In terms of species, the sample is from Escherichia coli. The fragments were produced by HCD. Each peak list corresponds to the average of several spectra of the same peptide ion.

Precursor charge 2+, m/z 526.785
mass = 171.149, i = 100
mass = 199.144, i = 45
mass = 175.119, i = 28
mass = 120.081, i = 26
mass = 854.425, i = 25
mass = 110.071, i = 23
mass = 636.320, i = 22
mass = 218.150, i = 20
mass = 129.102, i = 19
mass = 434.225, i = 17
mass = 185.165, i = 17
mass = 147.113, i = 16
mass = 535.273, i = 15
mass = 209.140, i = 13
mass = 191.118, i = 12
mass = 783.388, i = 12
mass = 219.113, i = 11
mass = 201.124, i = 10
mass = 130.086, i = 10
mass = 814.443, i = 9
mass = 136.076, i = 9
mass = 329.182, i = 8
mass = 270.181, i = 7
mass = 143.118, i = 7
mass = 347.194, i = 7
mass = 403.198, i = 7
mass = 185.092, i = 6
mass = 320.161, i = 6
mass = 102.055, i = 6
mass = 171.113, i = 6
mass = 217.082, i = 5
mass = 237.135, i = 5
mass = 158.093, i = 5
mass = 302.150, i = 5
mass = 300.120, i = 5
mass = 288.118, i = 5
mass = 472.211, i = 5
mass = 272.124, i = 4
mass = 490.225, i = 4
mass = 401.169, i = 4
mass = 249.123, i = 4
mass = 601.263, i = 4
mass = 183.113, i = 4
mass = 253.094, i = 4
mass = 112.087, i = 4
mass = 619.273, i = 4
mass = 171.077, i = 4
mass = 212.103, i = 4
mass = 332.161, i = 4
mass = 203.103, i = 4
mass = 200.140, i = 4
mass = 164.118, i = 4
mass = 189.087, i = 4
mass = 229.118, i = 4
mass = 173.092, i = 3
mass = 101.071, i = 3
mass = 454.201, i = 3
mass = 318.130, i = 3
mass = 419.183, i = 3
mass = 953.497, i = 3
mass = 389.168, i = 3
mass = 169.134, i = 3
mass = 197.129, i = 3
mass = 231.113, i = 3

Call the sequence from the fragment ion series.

Since the precursor at m/z 526.785 has charge 2+, its neutral mass is 1051.555 Da.

y series, read from the C-terminus, beginning at water plus a proton (19.018):
y1 147.113: +128.095 = K
y2 218.150: +71.037 = A
y3 347.194: +129.044 = E
y4 434.225: +87.031 = S
y5 535.273: +101.048 = T
y6 636.320: +101.047 = T
y7 783.388: +147.068 = F
y8 854.425: +71.037 = A
y9 953.497: +99.072 = V
Whole peptide (MH+) minus the last y ion: 99.07 = V

b ladder (N-terminus first), start = proton (1.007):
b2 199.144: +198.137 = perhaps V + V
b3 270.181: +71.037 = A

We match the spectrum to VVAFTTSEAK, calculated mass 1051.555 Da.

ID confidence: secure
What each peak is:
y1: 147.113
y2: 218.150
y3: 347.194
y4: 434.225
y5: 535.273
y6: 636.320
y7: 783.388
y8: 854.425
y9: 953.497
b2: 199.144
b3: 270.181
y1-H2O: 129.102
y1-NH3: 130.086
y2-H2O: 200.140
y2-NH3: 201.124
y3-H2O: 329.182
a2: 171.149
VA-CO internal: 143.118
TS-H2O internal: 171.077
VA internal: 171.113
TT-H2O internal: 185.092
TS internal: 189.087
AF-CO internal: 191.118
TT internal: 203.103
SE internal: 217.082
AF internal: 219.113
FT-H2O internal: 231.113
FT internal: 249.123
SEA internal: 288.118
TSE-H2O internal: 300.120
AFT-H2O internal: 302.150
TSE internal: 318.130
AFT internal: 320.161
TSEA internal: 389.168
TTSE internal: 419.183
immonium E: 102.055
immonium F: 120.081